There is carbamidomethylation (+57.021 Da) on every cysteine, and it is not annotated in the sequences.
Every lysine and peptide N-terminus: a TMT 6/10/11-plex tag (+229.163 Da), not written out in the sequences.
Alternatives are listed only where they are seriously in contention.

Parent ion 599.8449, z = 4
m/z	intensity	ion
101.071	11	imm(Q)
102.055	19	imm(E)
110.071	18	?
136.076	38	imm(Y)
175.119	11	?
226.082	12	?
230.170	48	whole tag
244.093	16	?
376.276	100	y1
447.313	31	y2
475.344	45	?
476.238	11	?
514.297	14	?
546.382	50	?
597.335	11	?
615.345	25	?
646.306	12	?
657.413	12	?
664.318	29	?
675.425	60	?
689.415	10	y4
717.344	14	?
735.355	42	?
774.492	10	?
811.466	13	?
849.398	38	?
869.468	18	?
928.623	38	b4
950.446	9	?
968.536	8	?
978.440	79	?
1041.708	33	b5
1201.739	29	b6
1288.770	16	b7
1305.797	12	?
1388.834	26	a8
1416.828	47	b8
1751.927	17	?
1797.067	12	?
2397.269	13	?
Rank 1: EIVKLCSQYQNQAK - confident, 99%
Chemical formula: C97[13C]12H181N24[15N]3O30S
Error: +0.1 ppm
Share of listed intensity explained: 42%
Bond coverage: 8 of 13
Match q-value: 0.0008
Protein: Serine protease inhibitor Kazal-type 5 (SPINK5, Q9NQ38)
Residues: 292-305
Protein's organism: Homo sapiens
Observed mass: 2395.350 Da
Stretches of unproven order: E1-K4, Y9-Q10, N11-Q12

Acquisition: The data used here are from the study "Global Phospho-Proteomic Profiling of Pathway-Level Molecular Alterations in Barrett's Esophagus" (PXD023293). Organism of origin: Homo sapiens. Digest: trypsin. The mass spectrometer used for acquisition was Q Exactive HF-X. Fragments with a clear isotope pattern were recalculated as singly charged ions.